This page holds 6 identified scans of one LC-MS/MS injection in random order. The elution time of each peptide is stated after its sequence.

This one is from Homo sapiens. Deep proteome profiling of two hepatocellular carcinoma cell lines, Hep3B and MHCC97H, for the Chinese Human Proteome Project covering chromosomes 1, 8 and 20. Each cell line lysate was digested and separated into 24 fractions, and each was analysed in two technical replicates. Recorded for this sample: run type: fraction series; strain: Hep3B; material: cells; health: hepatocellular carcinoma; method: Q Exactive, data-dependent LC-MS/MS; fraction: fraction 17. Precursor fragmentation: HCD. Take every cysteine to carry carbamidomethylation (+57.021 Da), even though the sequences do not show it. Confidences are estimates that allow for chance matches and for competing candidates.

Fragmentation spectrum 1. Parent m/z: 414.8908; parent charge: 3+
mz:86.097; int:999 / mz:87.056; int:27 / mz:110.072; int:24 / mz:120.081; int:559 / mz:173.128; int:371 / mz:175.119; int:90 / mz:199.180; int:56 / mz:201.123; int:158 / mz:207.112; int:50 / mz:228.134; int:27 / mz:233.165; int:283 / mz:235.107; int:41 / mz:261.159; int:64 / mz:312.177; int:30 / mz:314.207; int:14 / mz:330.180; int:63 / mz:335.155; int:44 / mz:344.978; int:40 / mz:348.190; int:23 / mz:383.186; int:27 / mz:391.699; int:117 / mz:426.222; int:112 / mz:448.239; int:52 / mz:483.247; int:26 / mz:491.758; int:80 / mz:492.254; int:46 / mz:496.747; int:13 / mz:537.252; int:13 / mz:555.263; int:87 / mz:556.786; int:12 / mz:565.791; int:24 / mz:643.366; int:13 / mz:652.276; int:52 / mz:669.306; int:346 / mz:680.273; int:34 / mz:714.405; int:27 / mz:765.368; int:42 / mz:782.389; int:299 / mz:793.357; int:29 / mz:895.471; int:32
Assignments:
| m/z | ion |
|---|---|
| 175.12 | y1 +R |
| 312.18 | y2 +H |
| 426.22 | y3 +N |
| 555.26 | y4 +E |
| 669.31 | y5 +N |
| 335.16 | y5^2+ |
| 782.39 | y6 +L |
| 391.70 | y6^2+ |
| 895.47 | y7 +L |
| 448.24 | y7^2+ |
| 491.76 | y8^2+ +S |
| 261.16 | b2 +LF |
| 348.19 | b3 +S |
| 537.25 | y4-H2O |
| 652.28 | y5-NH3 |
| 765.37 | y6-NH3 |
| 383.19 | y6-NH3^2+ |
| 483.25 | y8-NH3^2+ |
| 330.18 | b3-H2O |
| 233.17 | a2 |
| 173.13 | internal SL-CO |
| 201.12 | internal SL |
| 207.11 | internal FS-CO |
| 228.13 | internal LN |
| 235.11 | internal FS |
| 314.21 | internal SLL |
| 86.10 | immonium L/I |
| 87.06 | immonium N |
| 110.07 | immonium H |
| 120.08 | immonium F |
Peptide call: LFSLLNENHR, probability 99%
tR = 30.1 min

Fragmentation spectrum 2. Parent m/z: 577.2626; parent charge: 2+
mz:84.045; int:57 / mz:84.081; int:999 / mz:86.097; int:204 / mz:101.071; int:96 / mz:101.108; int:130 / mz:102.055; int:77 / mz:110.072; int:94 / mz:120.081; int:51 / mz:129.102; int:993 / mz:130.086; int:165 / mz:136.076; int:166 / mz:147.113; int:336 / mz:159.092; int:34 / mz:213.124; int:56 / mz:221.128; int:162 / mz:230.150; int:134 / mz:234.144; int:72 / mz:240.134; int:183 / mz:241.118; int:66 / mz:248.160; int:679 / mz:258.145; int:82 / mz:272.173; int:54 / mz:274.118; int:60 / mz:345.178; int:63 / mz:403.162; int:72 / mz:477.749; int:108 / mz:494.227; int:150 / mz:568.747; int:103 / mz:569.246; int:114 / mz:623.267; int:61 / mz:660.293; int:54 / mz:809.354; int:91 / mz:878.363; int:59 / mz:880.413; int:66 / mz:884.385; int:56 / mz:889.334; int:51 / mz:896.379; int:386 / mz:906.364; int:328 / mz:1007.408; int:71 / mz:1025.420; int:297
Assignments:
| m/z | ion |
|---|---|
| 147.11 | y1 +K |
| 248.16 | y2 +T |
| 494.23 | y4 +MD |
| 623.27 | y5 +E |
| 809.35 | y6 +W |
| 896.38 | y7 +S |
| 1025.42 | y8 +E |
| 258.15 | b2 +KE |
| 345.18 | b3 +S |
| 660.29 | b5 +WE |
| 906.36 | b7 +MD |
| 1007.41 | b8 +T |
| 129.10 | y1-H2O |
| 130.09 | y1-NH3 |
| 878.36 | y7-H2O |
| 240.13 | b2-H2O |
| 241.12 | b2-NH3 |
| 889.33 | b7-NH3 |
| 101.11 | a1 |
| 230.15 | a2 |
| 568.75 | precursor-NH3^2+ |
| 274.12 | internal SW |
| 403.16 | internal ESW |
| 84.05 | immonium E-H2O |
| 84.08 | immonium K-NH3 |
| 102.06 | immonium E |
| 159.09 | immonium W |
| 569.25 | precursor-NH3^2+ isotope |
Peptide call: KESWEMDTK, probability 99%
tR = 16.1 min

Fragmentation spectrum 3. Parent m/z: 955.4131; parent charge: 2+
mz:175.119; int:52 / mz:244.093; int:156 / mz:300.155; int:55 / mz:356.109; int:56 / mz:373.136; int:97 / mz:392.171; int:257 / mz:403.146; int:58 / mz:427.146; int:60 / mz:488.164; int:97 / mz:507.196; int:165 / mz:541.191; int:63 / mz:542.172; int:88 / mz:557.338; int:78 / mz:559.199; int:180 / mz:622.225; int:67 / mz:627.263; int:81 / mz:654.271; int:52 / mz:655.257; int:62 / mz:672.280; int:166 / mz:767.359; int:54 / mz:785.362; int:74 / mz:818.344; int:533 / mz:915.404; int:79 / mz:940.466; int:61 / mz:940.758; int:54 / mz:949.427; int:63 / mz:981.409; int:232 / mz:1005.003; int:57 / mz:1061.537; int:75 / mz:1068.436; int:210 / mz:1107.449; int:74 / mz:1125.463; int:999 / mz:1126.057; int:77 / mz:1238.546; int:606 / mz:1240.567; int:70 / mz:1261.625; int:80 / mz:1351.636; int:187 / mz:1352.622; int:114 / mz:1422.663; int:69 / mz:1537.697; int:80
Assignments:
| m/z | ion |
|---|---|
| 175.12 | y1 +R |
| 392.17 | y3 +GC |
| 507.20 | y4 +D |
| 622.23 | y5 +D |
| 818.34 | y7 +PV |
| 981.41 | y8 +Y |
| 1068.44 | y9 +S |
| 1125.46 | y10 +G |
| 1238.55 | y11 +L |
| 1351.64 | y12 +L |
| 1422.66 | y13 +A |
| 1537.70 | y14 +D |
| 244.09 | b2 +DQ |
| 373.14 | b3 +E |
| 488.16 | b4 +D |
| 559.20 | b5 +A |
| 672.28 | b6 +L |
| 785.36 | b7 +L |
| 1107.45 | y10-H2O |
| 356.11 | b3-NH3 |
| 541.19 | b5-H2O |
| 542.17 | b5-NH3 |
| 654.27 | b6-H2O |
| 655.26 | b6-NH3 |
| 767.36 | b7-H2O |
| 300.16 | internal DAL |
Peptide call: DQEDALLGSYPVDDGCR, probability 99%
tR = 32.7 min

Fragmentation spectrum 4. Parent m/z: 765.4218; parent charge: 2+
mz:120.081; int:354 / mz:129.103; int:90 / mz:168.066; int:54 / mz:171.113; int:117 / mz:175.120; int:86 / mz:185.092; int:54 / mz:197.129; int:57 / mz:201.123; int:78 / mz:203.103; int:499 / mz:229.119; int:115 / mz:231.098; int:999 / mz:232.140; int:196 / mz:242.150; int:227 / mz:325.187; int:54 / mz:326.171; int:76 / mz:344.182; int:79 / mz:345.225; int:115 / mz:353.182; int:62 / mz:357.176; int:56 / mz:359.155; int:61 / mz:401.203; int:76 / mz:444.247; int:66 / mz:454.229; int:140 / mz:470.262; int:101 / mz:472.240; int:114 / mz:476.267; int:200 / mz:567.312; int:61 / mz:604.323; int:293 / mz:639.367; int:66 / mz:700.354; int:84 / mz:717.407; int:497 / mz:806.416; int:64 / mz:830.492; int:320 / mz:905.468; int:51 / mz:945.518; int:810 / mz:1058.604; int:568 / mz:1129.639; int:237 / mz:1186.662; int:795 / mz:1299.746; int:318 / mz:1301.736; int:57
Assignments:
| m/z | ion |
|---|---|
| 175.12 | y1 +R |
| 232.14 | y2 +G |
| 345.23 | y3 +L |
| 476.27 | y4 +M |
| 604.32 | y5 +Q |
| 717.41 | y6 +L |
| 830.49 | y7 +I |
| 945.52 | y8 +D |
| 1058.60 | y9 +L |
| 1129.64 | y10 +A |
| 1186.66 | y11 +G |
| 1299.75 | y12 +L |
| 231.10 | b2 +TE |
| 344.18 | b3 +L |
| 401.20 | b4 +G |
| 472.24 | b5 +A |
| 700.35 | b7 +LD |
| 326.17 | b3-H2O |
| 454.23 | b5-H2O |
| 567.31 | b6-H2O |
| 203.10 | a2 |
| 444.25 | a5 |
| 171.11 | internal LG |
| 201.12 | internal LD-CO |
| 229.12 | internal LD |
| 242.15 | internal LQ |
| 357.18 | internal GALD |
| 470.26 | internal DILQ |
Peptide call: TELGALDILQMLGR, probability 99%
tR = 51.1 min

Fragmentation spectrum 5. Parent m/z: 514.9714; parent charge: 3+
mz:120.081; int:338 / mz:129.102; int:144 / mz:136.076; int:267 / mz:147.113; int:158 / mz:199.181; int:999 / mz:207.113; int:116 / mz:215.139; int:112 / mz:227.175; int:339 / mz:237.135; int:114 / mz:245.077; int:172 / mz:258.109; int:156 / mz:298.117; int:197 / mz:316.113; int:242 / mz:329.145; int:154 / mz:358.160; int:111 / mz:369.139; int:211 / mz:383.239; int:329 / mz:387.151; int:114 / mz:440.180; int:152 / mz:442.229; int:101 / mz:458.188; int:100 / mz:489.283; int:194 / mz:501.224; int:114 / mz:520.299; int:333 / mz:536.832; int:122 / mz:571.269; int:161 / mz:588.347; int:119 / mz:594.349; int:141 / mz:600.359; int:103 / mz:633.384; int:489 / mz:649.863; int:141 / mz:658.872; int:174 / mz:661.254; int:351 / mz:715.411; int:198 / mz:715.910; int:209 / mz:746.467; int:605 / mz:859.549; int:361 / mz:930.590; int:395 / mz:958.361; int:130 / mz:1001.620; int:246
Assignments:
| m/z | ion |
|---|---|
| 147.11 | y1 +K |
| 383.24 | y3 +HV |
| 520.30 | y4 +H |
| 633.38 | y5 +I |
| 746.47 | y6 +I |
| 859.55 | y7 +L |
| 930.59 | y8 +A |
| 1001.62 | y9 +A |
| 536.83 | y10^2+ +A |
| 594.35 | y11^2+ +D |
| 658.87 | y12^2+ +E |
| 715.41 | y13^2+ +L |
| 227.18 | b2 +IL |
| 129.10 | y1-H2O |
| 649.86 | y12-H2O^2+ |
| 199.18 | a2 |
| 237.14 | internal HV |
| 245.08 | internal ED |
| 258.11 | internal DAA |
| 316.11 | internal EDA |
| 329.15 | internal DAAA |
| 358.16 | internal LED |
| 387.15 | internal EDAA |
| 715.91 | y13^2+ isotope |
Peptide call: ILEDAAALIIHHVK, probability 99%
tR = 35.1 min

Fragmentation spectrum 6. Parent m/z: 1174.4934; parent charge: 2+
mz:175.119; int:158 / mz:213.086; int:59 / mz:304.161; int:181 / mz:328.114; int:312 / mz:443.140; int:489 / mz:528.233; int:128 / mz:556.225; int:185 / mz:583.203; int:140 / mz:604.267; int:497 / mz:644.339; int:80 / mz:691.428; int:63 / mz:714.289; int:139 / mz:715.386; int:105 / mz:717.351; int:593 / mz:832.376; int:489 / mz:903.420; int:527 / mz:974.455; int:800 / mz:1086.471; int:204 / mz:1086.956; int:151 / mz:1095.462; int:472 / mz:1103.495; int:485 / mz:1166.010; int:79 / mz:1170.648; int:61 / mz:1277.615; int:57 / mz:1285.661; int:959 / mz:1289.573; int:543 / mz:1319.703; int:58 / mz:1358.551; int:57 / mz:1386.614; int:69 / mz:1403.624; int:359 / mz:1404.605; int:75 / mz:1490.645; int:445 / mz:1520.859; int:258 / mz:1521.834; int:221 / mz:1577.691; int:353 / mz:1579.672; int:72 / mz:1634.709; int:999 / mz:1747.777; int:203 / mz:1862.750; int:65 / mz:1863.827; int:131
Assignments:
| m/z | ion |
|---|---|
| 175.12 | y1 +R |
| 304.16 | y2 +E |
| 604.27 | y5 +GNE |
| 717.35 | y6 +L |
| 832.38 | y7 +D |
| 903.42 | y8 +A |
| 974.46 | y9 +A |
| 1103.50 | y10 +E |
| 1289.57 | y11 +W |
| 1403.62 | y12 +N |
| 1490.65 | y13 +S |
| 1577.69 | y14 +S |
| 1634.71 | y15 +G |
| 1747.78 | y16 +L |
| 1095.46 | y20^2+ |
| 714.29 | b7 |
| 1086.47 | y10-NH3 |
| 1086.96 | y20-NH3^2+ |
| 583.20 | b6-H2O |
| 213.09 | internal PD |
| 328.11 | internal PDD |
| 443.14 | internal PDDD |
| 556.23 | internal PDDDL |
Peptide call: ASPDDDLGSSNWEAADLGNEER, probability 99%
tR = 32.2 min